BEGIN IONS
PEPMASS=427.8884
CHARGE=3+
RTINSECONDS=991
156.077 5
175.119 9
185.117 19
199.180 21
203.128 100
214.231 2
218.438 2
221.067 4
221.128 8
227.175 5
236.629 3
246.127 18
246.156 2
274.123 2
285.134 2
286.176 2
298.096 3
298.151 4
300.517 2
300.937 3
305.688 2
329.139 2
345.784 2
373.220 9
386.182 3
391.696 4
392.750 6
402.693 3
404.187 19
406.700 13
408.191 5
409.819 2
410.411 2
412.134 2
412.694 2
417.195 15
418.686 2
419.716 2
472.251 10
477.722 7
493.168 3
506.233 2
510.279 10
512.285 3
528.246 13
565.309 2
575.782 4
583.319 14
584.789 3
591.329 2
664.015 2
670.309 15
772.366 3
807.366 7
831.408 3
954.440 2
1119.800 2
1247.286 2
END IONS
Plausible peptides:
1. LITFHC[Carbamidomethyl]HPTR	0.99
Mods: carbamidomethylation on C6
Calculated monoisotopic mass: 1280.6448 Da
Precursor mass error: -1.1 ppm
Intensity explained: 30%
Backbone bonds with an ion: 8 of 9
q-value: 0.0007
Stretches of unproven order: P8-T9
Interpreted peaks: 175.12: y1, 373.22: y3, 510.28: y4, 670.31: y5, 807.37: y6, 404.19: y6++, 954.44: y7, 477.72: y7++, 528.25: y8++, 584.79: y9++, 227.18: b2, 575.78: y9-H2O++, 199.18: a2, 386.18: internal TFH

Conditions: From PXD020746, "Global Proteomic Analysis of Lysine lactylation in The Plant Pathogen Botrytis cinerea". The sample: organism: Botrytis cinerea; strain: B05.10; material: mycelium; genotype: wild type; medium: YEPD; extract: anti-lactyllysine enriched tryptic peptides. The protein sample was treated with trypsin for digestion. Instrument used: Q Exactive HF. Fragmentation used: HCD.